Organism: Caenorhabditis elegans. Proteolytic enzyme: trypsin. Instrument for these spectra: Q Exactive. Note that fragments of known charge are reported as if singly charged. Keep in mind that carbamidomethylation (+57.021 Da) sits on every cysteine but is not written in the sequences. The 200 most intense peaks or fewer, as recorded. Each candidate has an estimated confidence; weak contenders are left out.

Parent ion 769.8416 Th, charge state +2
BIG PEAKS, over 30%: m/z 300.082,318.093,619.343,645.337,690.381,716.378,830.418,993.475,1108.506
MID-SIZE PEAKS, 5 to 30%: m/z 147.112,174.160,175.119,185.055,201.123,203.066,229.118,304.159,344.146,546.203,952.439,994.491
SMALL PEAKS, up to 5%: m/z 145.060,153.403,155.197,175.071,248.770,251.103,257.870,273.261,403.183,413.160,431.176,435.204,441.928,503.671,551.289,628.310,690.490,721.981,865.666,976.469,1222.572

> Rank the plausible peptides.
DSDLDYNAPLMER
Confidence in the match: almost certain, 99%

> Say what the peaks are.
y9+ 1108.506
y5+ 645.337
b3+ 318.093
y7+ 830.418
y8+ 993.475
b3-H2O+ 300.082
y6+ 716.378
b2+ 203.066
y1+ 175.119
b2-H2O+ 185.055
DL-CO internal 201.123
DL internal 229.118
b5+ 546.203
y2+ 304.159
DLD internal 344.146
y5-NH3+ 628.310
a2+ 175.071
a4+ 403.183
b4+ 431.176
y3+ 435.204

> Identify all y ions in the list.
y1, y2, y3, y5, y6, y7, y8 and y9.

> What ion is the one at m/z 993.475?
The identity of the m/z 993.475 peak is y8+: the last 8 residues (YNAPLMER), charge 1+.